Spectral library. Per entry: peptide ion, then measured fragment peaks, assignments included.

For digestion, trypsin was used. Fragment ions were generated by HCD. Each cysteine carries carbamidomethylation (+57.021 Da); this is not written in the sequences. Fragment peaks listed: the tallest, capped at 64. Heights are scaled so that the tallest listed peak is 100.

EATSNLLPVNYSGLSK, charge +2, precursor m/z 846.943
(159.091 100) / (964.510 49) = y9+ / (311.171 46) = internal PVN / (202.082 36) / (130.065 35)
(129.102 31) = y1-H2O+ / (284.124 29) = b3-H2O+ / (173.092 28) = a2+ / (491.283 26) = y5+ / (136.076 24) = imm(Y)
(169.134 24) / (132.081 23) / (234.145 22) = y2+ / (315.167 21) = internal SNL / (201.087 19) = b2+
(197.128 18) / (404.250 17) = y4+ / (183.076 17) = b2-H2O+ / (303.130 17) = internal TSN / (147.113 17) = y1+
(155.081 15) / (768.388 15) = y7+ / (654.346 15) = y6+ / (598.287 14) = b6-H2O+ / (171.076 14)
(127.086 13) / (278.112 13) / (369.148 13) / (228.134 13) / (130.086 13) = y1-NH3+
(120.081 13) / (1077.596 12) = y10+ / (353.146 12) / (285.122 12) / (468.169 12)
(216.099 12) / (199.071 11) / (250.119 11) / (243.134 11) / (171.149 11)
(341.157 11) / (258.160 10) / (335.135 9) / (256.129 9) / (474.235 9) = internal PVNY
(416.214 9) = internal TSNL / (270.146 9) / (200.139 9) / (175.118 9) / (216.134 9) = y2-H2O+
(240.134 9) / (159.077 9) / (211.143 8) / (393.214 8) / (371.156 8) = b4-H2O+
(422.169 8) = internal NYSG / (183.112 8) / (446.240 8) / (325.151 7) / (467.192 7)
(302.135 7) = b3+ / (485.200 7) = b5-H2O+ / (731.375 7) / (184.072 7)
Posterior probability: 99%

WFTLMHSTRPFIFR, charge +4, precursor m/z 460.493
(170.060 100) / (159.091 53) = imm(W) / (132.081 31) / (175.119 30) = y1+ / (225.043 27)
(512.290 25) = y8++ / (580.819 25) = y9++ / (167.055 25) / (187.144 24) / (239.094 23)
(679.392 20) = y5+ / (130.065 20) / (646.339 20) = y10++ / (226.043 19) / (176.107 18)
(300.062 18) / (299.061 14) / (221.128 11) / (169.133 11) / (1006.551 11) = y8-NH3+
(269.107 10) / (289.133 10) / (231.113 8) / (129.102 8) / (234.127 8)
(702.878 8) = y11++ / (572.308 8) = y9-NH3++ / (387.549 8) = y9+++ / (168.056 8) / (136.076 8)
(149.045 8) / (158.093 7) = y1-NH3+ / (215.139 7) / (301.059 7) / (146.060 7)
(142.065 6) / (144.081 6) / (217.134 6) / (147.113 6) / (322.187 5) = y2+
(225.098 5) / (571.813 5) = y9-H2O++ / (753.407 5) = y12++ / (245.128 5) / (130.086 5)
(400.166 5) / (244.112 5) / (197.128 4) / (563.307 4) / (221.084 4)
(305.161 4) = y2-NH3+ / (919.514 4) = y7-NH3+ / (190.097 4) / (227.041 4) / (249.123 4)
(241.092 4) / (381.545 4) / (186.091 4) / (306.160 3) = a2+ / (468.777 3) = y7++
(317.129 3) / (582.334 3) = y4+ / (435.272 3) = y3+ / (157.134 3)
Posterior probability: 99%

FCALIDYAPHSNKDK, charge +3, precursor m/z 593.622
(120.081 100) = imm(F) / (86.097 42) = imm(L/I) / (235.119 25) = internal PH / (165.102 23) / (136.076 17) = imm(Y)
(110.072 12) = imm(H) / (129.102 12) = y1-H2O+ / (217.096 11) / (157.133 11) = internal AL-CO / (84.081 9) = imm(K-NH3)
(204.080 8) = internal CA-CO / (133.061 8) / (191.117 6) / (251.102 6) = internal DY-CO / (166.061 6)
(219.149 6) / (232.075 6) = internal CA / (185.129 6) = internal AL / (207.125 6) = internal PH-CO / (133.043 5) = imm(C(cam))
(199.181 5) = internal LI-CO / (103.055 5) / (288.133 4) / (591.309 4) = y5+ / (87.056 4) = imm(N)
(226.119 4) / (345.158 4) = internal CAL / (130.086 4) = y1-NH3+ / (308.106 4) = b2+ / (279.096 4) = internal DY
(141.066 4) / (229.118 3) = internal ID / (147.113 3) = y1+ / (825.417 3) = y7+ / (379.142 3) = b3+
(262.140 3) = y2+ / (146.096 3) / (350.137 3) = internal DYA / (225.099 3) = internal HS / (187.071 2)
(512.223 2) / (91.055 2) / (291.080 2) / (113.071 2) / (445.204 2) = internal SNKD
(398.183 2) / (443.169 2) / (661.304 1) / (96.951 1) / (342.201 1) = internal LID
(564.282 1) / (280.110 1) = a2+ / (200.139 1) / (728.364 1) = y6+ / (84.045 1)
(159.059 1) / (93.070 1) / (679.311 1) = internal PHSNKD / (322.150 1) = internal PHS / (227.175 1) = internal LI
(204.098 1) / (228.134 1) / (697.324 1) / (183.113 1)
Posterior probability: 99%